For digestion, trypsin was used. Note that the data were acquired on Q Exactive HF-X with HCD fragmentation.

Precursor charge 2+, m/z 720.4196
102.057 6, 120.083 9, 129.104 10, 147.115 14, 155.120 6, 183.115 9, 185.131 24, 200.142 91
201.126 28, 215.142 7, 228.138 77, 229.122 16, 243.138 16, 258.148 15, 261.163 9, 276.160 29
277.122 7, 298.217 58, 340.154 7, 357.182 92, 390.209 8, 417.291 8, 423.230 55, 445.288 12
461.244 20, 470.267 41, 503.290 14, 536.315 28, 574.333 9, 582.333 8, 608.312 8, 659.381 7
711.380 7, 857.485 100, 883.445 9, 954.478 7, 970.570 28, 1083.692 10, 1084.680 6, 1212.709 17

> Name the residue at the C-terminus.
K, that is, lysine.

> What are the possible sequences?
{"NIEIIPTGVNLEK": "99%"}

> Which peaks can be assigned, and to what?
- imm(E), 102.057
- y1-18, 129.104
- y1, 147.115
- a2, 200.142
- int. IE-28, 215.142
- b2, 228.138
- int. IE, 243.138
- y2-18, 258.148
- y2, 276.160
- b3-17, 340.154
- b3, 357.182
- b4, 470.267
- y4, 503.290
- int. PTGVNL, 582.333
- y6, 659.381
- y8, 857.485
- y9, 970.570
- y11, 1212.709

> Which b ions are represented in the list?
b2, b3 and b4.

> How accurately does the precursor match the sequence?
The calculated m/z comes out at 720.4088, for an error of +14.9 ppm.

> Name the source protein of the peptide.
1,2-diacylglycerol 3-glucosyltransferase (CKN69_08015, A0A7Z8CY99, Carnobacterium divergens), residues 170 to 182.